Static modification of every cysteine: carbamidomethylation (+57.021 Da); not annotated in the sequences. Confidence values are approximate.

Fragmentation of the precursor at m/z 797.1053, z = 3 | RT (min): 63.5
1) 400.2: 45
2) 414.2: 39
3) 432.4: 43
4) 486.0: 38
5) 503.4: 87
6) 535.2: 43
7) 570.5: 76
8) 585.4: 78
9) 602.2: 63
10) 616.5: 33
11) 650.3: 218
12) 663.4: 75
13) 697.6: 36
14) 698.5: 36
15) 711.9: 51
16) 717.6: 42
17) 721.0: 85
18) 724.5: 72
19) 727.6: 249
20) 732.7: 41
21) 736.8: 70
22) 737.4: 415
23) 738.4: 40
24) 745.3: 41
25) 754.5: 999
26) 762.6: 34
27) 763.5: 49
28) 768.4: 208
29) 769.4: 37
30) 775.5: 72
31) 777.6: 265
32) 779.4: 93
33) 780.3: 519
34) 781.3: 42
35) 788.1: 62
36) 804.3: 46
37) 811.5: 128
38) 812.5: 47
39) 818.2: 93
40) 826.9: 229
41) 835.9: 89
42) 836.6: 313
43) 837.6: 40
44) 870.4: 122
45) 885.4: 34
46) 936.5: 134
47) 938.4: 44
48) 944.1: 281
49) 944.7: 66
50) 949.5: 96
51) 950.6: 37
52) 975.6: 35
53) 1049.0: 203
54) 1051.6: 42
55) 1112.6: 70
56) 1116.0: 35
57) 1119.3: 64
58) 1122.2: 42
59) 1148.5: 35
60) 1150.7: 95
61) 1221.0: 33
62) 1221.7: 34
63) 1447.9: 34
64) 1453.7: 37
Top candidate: ASK[+6.0201]PLPPAPAPDEYLVSPITGEK[+6.0201] (confidence 99%)
Modified residues: a heavy SILAC label on K3 and a heavy SILAC label on K23
Elemental formula: C97[13C]12H173N25O34
Theoretical neutral mass: 2388.2979 Da
Protein match: Splicing factor 3A subunit 1 (Sf3a1, Q8K4Z5)
Location: 395-417
Species: Mus musculus
Assignments: b5 at 503.4, y6 at 650.3, b14-H2O++ at 711.9, b14++ at 721.0, y13++ at 727.6, y7 at 737.4, y7 isotope at 738.4, b8 at 768.4, b8 isotope at 769.4, b15++ at 777.6, y15++ at 811.5, b16-H2O++ at 818.2, b16++ at 826.9, y8 at 836.6, y8 isotope at 837.6, b17++ at 870.4, b10 at 936.5, y18++ at 944.1, y9 at 949.5, y9 isotope at 950.6, b19++ at 975.6, y20++ at 1049.0, y10 at 1112.6, y21++ at 1116.0, b12 at 1148.5, y22-H2O++ at 1150.7, y13 at 1453.7

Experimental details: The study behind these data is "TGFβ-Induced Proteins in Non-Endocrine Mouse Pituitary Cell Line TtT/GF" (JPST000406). The sample under study is from Mus musculus. Sample conditions: strain: TtT/GF; material: cultured cells; silac mix: vehicle (light) and TGFβ (heavy); fraction: fraction 6. The proteins underwent trypsin digestion. The instrument in this experiment was LTQ Orbitrap. The fragment scans are low resolution (about ±0.5 m/z).